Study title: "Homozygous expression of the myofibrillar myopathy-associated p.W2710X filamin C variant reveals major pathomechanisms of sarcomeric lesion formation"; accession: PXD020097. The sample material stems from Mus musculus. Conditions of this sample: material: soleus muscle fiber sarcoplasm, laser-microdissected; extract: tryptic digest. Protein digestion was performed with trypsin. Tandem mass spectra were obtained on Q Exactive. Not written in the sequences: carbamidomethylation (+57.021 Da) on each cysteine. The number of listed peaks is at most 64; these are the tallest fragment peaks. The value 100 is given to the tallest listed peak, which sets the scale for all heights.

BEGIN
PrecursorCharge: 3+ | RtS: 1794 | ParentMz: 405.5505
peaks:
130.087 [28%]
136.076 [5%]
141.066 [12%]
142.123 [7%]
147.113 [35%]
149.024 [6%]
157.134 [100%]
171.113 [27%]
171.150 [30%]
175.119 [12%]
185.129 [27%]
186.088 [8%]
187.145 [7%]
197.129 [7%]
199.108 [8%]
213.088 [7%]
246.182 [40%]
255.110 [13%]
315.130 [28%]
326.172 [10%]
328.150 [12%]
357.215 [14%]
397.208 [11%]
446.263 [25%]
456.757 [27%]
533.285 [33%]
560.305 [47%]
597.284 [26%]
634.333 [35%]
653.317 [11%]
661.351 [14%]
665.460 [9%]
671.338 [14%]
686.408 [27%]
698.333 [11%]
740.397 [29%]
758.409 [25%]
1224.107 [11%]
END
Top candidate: ALGTNPTNAEVK (99%)
Modifications: none
Elemental formula: C51H87N15O19
Calculated monoisotopic mass: 1213.6303 Da
Precursor error: -0.5 ppm
Cleavages seen: 7 of 11
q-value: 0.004
Protein match: Myosin light chain 1/3, skeletal muscle isoform (Myl1, P05977)
Position in protein: 75-86
Taxon: Mus musculus
Measured neutral mass: 1213.630 Da
What each peak is: 147.113: y1; 246.182: y2; 446.263: y4; 560.305: y5; 661.351: y6; 758.409: y7; 185.129: b2; 130.087: y1-NH3; 357.215: y3-H2O; 740.397: y7-H2O; 157.134: a2; 171.113: internal-LG; 186.088: internal-NA; 199.108: internal-PT; 315.130: internal-NAE